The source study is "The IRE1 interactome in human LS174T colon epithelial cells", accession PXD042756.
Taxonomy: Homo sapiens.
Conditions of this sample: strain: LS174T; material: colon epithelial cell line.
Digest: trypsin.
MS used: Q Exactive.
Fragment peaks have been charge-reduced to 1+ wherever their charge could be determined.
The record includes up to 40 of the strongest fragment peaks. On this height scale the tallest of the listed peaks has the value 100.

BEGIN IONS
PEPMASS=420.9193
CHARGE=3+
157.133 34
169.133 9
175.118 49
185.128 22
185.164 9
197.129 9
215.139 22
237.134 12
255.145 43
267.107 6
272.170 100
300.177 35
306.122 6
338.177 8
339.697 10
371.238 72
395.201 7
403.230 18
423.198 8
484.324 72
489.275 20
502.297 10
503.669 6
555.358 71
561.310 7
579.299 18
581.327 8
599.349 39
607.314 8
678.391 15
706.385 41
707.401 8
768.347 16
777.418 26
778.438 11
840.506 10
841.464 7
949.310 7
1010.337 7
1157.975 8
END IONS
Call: ALVHT(+27.99)GVALVPR [very likely]
Elemental formula: C57H97N17O15
Monoisotopic mass: 1259.7350 Da
Error: +0.8 ppm
Explained intensity: 69%
Backbone bonds with an ion: 8 of 11
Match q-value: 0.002
Protein: Serine/threonine-protein kinase/endoribonuclease IRE2 (ERN2, Q76MJ5)
Species: Homo sapiens
Precursor neutral mass: 1259.736 Da
Residues the ladder does not order: A1-L2, H4-G6
What each peak is:
| m/z | ion |
|---|---|
| 157.133 | a2+ |
| 169.133 | int. VP-CO |
| 175.118 | y1+ |
| 185.128 | b2+ |
| 197.129 | int. VP |
| 237.134 | int. VH |
| 255.145 | y2-NH3+ |
| 267.107 | int. HT(+27.99) |
| 272.170 | y2+ |
| 371.238 | y3+ |
| 423.198 | int. VHT(+27.99)G |
| 484.324 | y4+ |
| 489.275 | y9++ |
| 555.358 | y5+ |
| 607.314 | b6+ |
| 678.391 | a7+ |
| 706.385 | b7+ |
| 777.418 | b8+ |